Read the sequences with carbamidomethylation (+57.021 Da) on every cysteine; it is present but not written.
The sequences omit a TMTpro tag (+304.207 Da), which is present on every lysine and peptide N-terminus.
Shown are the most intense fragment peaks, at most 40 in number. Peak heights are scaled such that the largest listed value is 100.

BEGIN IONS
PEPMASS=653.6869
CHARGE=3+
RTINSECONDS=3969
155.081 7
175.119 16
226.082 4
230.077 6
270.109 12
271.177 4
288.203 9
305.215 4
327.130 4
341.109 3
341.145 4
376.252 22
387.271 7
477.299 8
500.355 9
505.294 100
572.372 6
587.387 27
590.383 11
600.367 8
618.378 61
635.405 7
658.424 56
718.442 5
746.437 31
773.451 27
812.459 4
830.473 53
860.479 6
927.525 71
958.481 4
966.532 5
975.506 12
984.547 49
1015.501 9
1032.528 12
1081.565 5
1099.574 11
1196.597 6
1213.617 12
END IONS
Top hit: AELQNDGPGDASLVLR, confident
Monoisotopic mass: 1958.0394 Da
Explained intensity: 97%
Backbone bonds with an ion: 15 of 15
Protein match: Hyaluronan and proteoglycan link protein 4 (Hapln4, A0ABK0LGA2)
Residues: 226-241
Protein's organism: Rattus norvegicus
Order not shown by the fragments: none
Peak assignments: 155.081 is int GP, 175.119 is y1+, 230.077 is int ND, 270.109 is int DGP, 271.177 is y2-NH3+, 288.203 is y2+, 305.215 is intact tag, 327.130 is int DGPG, 341.145 is int PGDA, 376.252 is b1+, 387.271 is y3+, 477.299 is a2+, 500.355 is y4+, 505.294 is b2+, 587.387 is y5+, 590.383 is a3+, 600.367 is b3-H2O+, 618.378 is b3+, 658.424 is y6+, 718.442 is a4+, 746.437 is b4+, 773.451 is y7+, 812.459 is y8-H2O+, 830.473 is y8+, 860.479 is b5+, 927.525 is y9+, 958.481 is b6-NH3+, 966.532 is y10-H2O+, 975.506 is b6+, 984.547 is y10+, 1015.501 is b7-NH3+, 1032.528 is b7+, 1081.565 is y11-H2O+, 1099.574 is y11+, 1196.597 is y12-NH3+, 1213.617 is y12+

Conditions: Sample organism: Rattus norvegicus. Recorded for this sample: material: hippocampus; time: young adult (8 weeks old at start); tmt mix: ethanol gavage and water gavage rats; fraction: 14. The peptides come from proteins digested with trypsin. MS instrument: Q Exactive HF.